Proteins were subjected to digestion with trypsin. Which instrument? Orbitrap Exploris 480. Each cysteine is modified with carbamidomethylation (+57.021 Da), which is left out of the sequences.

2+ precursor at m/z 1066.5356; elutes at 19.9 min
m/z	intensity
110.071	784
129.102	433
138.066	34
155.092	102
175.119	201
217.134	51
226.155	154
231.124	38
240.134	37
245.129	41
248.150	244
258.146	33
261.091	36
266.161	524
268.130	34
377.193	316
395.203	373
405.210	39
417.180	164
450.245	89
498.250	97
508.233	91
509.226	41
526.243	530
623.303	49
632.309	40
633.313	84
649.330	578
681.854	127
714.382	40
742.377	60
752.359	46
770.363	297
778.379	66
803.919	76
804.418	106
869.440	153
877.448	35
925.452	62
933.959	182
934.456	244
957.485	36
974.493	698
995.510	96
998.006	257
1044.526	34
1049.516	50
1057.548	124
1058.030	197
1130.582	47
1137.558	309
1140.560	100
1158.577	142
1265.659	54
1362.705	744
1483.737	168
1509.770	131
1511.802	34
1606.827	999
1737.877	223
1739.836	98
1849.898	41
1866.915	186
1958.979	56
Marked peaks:
- H immonium, 110.071
- y1, 175.119
- internal PF-28, 217.134
- internal PK, 226.155
- internal KE-18, 240.134
- internal PF, 245.129
- b2-18, 248.150
- internal KE, 258.146
- internal EM, 261.091
- b2, 266.161
- b3-18, 377.193
- b3, 395.203
- y3, 405.210
- a4, 498.250
- b4-18, 508.233
- b4-17, 509.226
- b4, 526.243
- b5, 623.303
- y5-17, 632.309
- y5, 649.330
- y11^2, 681.854
- internal PKYPVE, 714.382
- b12^2, 742.377
- b6-18, 752.359
- b6, 770.363
- y6, 778.379
- y13^2, 803.919
- y13^2 isotope, 804.418
- y14^2, 869.440
- y7, 877.448
- y15-17^2, 925.452
- y15^2, 933.959
- y15^2 isotope, 934.456
- y8, 974.493
- b8, 995.510
- y16^2, 998.006
- parent-17^2, 1058.030
- a9, 1130.582
- y9, 1137.558
- b9-18, 1140.560
- b9, 1158.577
- y10, 1265.659
- y11, 1362.705
- b12, 1483.737
- y12, 1509.770
- y13, 1606.827
- y14, 1737.877
- y15-17, 1849.898
- y15, 1866.915
Peptide: HKEMPFPKYPVEPFTER
ID confidence: near certain
Formula: C100H146N24O26S | Precursor mass error: +0.3 ppm | Cleavages seen: 14 of 16 | Measured neutral mass: 2131.057 Da | Order taken from the database: P13-F14, T15-E16